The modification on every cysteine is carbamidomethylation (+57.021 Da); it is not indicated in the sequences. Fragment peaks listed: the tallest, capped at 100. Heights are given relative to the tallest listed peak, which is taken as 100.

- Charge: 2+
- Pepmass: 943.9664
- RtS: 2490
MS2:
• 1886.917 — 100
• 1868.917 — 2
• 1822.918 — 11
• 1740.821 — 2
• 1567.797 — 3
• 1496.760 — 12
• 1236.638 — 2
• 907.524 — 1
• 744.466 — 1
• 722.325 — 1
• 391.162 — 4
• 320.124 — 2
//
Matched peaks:
mz,ion
320.124,b3
391.162,b4
722.325,b7
744.466,y6
907.524,y7
1236.638,y10
1496.760,y12
1567.797,y13
1740.821,b15
1886.917,precursor
Proposed peptide: TM[Oxidation]AAPYAEEYKEQLVK, 0.90
Elemental formula: C84H131N19O28S; Theoretical neutral mass: 1885.9132 Da; Error: +2.7 ppm; Intensity explained: 90%; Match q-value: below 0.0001

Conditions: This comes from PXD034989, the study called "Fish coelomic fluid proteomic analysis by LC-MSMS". Proteins were cut into peptides with trypsin. Recorded on timsTOF Pro.